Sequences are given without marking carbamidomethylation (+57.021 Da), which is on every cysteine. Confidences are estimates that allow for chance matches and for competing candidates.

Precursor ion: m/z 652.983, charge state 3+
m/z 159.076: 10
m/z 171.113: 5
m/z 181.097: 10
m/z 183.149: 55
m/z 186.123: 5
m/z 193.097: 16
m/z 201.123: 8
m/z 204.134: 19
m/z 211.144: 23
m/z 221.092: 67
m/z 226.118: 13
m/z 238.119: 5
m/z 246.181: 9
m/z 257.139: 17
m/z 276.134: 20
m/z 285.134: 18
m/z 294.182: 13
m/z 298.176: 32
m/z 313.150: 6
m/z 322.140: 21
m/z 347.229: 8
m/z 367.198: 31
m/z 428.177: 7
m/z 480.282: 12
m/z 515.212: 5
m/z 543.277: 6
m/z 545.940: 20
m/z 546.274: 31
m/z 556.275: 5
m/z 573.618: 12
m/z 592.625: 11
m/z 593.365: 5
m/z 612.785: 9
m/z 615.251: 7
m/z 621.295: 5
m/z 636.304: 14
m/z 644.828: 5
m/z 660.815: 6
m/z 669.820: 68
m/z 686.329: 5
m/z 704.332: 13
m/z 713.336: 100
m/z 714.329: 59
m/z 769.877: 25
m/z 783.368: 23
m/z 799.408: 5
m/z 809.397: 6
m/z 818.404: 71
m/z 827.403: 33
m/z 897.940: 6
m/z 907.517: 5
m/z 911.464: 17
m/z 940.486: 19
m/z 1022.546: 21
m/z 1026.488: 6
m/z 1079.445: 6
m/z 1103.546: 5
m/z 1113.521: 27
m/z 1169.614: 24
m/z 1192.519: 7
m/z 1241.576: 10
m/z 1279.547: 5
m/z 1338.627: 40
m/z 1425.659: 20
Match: YGTPISPQSDKFCETVK
Conf.: 99%
Modifications: only the fixed ones
Monoisotopic mass: 1955.9299 Da
Explained intensity: 66%
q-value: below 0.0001
Source protein: Lecithin retinol acyltransferase (LRAT, O95237)
Residues: 170-186
Order not fixed by the main ion series: Y1-G2, C13-E14, V16-K17
Fragment annotation:
internal-GT 159.076
internal-PI-28 183.149
a2 193.097
internal-IS 201.123
internal-PI 211.144
b2 221.092
internal-PQ 226.118
y2 246.181
internal-PIS 298.176
internal-SPQ 313.150
b3 322.140
y3 347.229
internal-PQSD 428.177
y14^3+ 545.940
y14^3+ iso1 546.274
internal-PQSDK 556.275
y10-17^2+ 612.785
y10^2+ 621.295
y5 636.304
y11-18^2+ 660.815
y11^2+ 669.820
y12-18^2+ 704.332
y12^2+ 713.336
y13^2+ 769.877
y6 783.368
y14-18^2+ 809.397
y14^2+ 818.404
y7 911.464
y8 1026.488
y9 1113.521
y10 1241.576
y11 1338.627
y12 1425.659
Likely co-fragmented peptide: HFDSQVIIYGK, charge 2, m/z 653.84; its peaks: y2 204.134, b2 285.134, y3 367.198, y4 480.282, y5 593.365, b5 615.251, b7 827.403, y8 907.517, b8 940.486, y9 1022.546, b9 1103.546, y10 1169.614

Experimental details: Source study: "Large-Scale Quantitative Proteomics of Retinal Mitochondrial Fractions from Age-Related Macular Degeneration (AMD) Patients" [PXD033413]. Organism of origin: Homo sapiens. Proteolytic enzyme: trypsin. The mass spectrometer was Orbitrap Fusion Lumos.